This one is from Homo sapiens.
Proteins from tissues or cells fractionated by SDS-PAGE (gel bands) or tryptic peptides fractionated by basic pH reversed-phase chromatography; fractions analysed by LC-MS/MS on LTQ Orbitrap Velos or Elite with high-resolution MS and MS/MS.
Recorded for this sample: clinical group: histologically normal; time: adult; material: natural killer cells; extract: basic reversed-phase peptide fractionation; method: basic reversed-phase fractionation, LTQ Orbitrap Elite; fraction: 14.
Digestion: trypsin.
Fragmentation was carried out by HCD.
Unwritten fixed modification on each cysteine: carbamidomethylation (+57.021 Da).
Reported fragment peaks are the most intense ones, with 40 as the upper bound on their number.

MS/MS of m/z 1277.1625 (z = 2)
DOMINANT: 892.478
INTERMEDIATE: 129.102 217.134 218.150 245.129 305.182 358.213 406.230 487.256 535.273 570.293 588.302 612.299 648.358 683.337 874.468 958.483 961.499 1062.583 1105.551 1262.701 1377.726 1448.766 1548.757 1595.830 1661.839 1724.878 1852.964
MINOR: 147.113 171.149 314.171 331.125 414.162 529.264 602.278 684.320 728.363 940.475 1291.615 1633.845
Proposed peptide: VVDNTTAKEFADSLGIPFLETSAK
Certainty: high, 99%
Elemental formula: C114H181N27O39
Calculated monoisotopic mass: 2552.3010 Da
Precursor mass error: +3.7 ppm
Cleavages seen: 17 of 23
Order not shown by the fragments: V1-D3, N4-T5, T6-A7, S13-L14, P17-F18
Interpreted peaks:
147.11 → y1 +K
218.15 → y2 +A
305.18 → y3 +S
406.23 → y4 +T
535.27 → y5 +E
648.36 → y6 +L
892.48 → y8 +PF
1062.58 → y10 +GI
1262.70 → y12 +SL
1377.73 → y13 +D
1448.77 → y14 +A
1595.83 → y15 +F
1724.88 → y16 +E
1852.96 → y17 +K
314.17 → b3 +VVD
529.26 → b5 +NT
958.48 → b9
1105.55 → b10 +F
1291.62 → b12 +AD
1548.76 → b15 +SLG
1661.84 → b16 +I
129.10 → y1-H2O
874.47 → y8-H2O
612.30 → b6-H2O
683.34 → b7-H2O
684.32 → b7-NH3
940.48 → b9-H2O
171.15 → a2
1633.85 → a16
217.13 → int PF-CO
245.13 → int PF
331.13 → int DNT
358.21 → int IPF
487.26 → int PFLE
588.30 → int PFLET